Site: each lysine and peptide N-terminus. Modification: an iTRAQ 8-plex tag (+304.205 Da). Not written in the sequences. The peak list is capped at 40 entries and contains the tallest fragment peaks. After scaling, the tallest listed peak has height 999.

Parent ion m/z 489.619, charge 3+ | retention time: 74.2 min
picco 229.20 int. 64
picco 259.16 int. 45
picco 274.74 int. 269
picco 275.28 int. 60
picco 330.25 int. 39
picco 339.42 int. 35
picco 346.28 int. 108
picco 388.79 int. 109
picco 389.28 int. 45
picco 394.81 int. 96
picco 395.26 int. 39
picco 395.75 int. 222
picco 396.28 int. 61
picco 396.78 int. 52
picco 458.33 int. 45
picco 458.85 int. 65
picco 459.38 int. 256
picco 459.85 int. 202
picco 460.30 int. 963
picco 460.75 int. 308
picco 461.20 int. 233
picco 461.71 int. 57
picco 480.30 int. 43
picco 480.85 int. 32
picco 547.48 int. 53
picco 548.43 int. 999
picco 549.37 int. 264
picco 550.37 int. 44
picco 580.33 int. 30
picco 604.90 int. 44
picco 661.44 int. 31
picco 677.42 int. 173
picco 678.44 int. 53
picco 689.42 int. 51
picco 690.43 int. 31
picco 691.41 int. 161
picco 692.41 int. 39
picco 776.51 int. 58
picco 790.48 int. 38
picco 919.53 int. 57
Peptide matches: {"SRELEPK": "toss-up, 55%"}
Annotated peaks:
ion	m/z
y(2)	548.43
y(5)²⁺ or b(5)²⁺	460.30
b(2)²⁺ or y(2)²⁺	274.74
y(2) isotope	549.37
y(4)²⁺ or b(4)²⁺	395.75
y(3) or b(3)	677.42

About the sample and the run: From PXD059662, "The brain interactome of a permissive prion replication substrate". The sample originates from Mus musculus. Conditions of this sample: material: brain; treatment: in vivo formaldehyde crosslinking (transcardiac perfusion); extract: anti-PrP immunoprecipitation eluate (HuM-D18 Fab), tryptic peptides. Digestion of the proteins employed trypsin. Acquired on Orbitrap Fusion with CID. Expect fragment mass errors of up to 0.5 m/z.